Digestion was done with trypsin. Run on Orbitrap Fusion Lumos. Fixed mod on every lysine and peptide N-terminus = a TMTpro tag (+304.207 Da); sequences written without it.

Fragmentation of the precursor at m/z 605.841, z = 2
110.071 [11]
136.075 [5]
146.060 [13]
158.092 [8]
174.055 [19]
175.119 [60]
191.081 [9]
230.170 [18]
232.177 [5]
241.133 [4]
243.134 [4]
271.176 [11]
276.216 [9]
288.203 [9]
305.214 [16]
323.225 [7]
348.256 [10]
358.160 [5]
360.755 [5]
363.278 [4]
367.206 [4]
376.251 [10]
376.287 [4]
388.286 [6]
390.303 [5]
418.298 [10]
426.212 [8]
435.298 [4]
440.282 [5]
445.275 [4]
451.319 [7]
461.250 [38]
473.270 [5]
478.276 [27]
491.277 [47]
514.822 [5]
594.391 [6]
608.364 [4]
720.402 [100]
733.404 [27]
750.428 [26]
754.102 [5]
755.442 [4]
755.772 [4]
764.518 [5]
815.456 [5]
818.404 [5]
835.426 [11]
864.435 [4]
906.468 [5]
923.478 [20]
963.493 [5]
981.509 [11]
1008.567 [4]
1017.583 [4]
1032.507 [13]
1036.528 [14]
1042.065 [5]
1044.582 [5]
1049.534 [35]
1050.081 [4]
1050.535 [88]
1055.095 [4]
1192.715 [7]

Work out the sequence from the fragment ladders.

With m/z 605.841 and charge 2+, the precursor has a neutral mass of 1209.667 Da.

Starting from water plus a proton (19.018), the y series reads from the C-terminus:
y1 175.119: +156.101 = R
y2 288.203: +113.084 = L/I
y3 478.276: +190.073 = W(+3.99)
y5 720.402: +242.126 = a mass that would fit E + L/I
y6 835.426: +115.024 = D
Remaining mass between the last y ion and MH+: 375.25 = A with the terminal +304.21

The b series goes from the N-terminus, and its starting value is a proton (1.007):
b1 376.251: +375.244 = A with the terminal +304.21
b2 491.277: +115.026 = D
b4 733.404: +242.127 = a mass that would fit E + L/I
b5 923.478: +190.074 = W(+3.99)
MH+ less water exceeds the last b ion by 269.19, corresponding to a mass that would fit L/I + R

That gives AD(242.127 Da)W(kyn)LR; these steps do not settle the rest. I and L are not distinguished.

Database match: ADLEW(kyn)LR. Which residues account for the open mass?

The gap of 242.127 is LE, calculated 242.127.
Total: 1209.668 Da calculated, 1209.667 Da from the precursor.

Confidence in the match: probable
Marked peaks:
175.119	y1+
288.203	y2+
478.276	y3+
720.402	y5+
835.426	y6+
376.251	b1+
491.277	b2+
733.404	b4+
923.478	b5+
158.092	y1-NH3+
271.176	y2-NH3+
461.250	y3-NH3+
818.404	y6-NH3+
473.270	b2-H2O+
348.256	a1+
243.134	int(LE)
358.160	int(DLE)
305.214	tag ion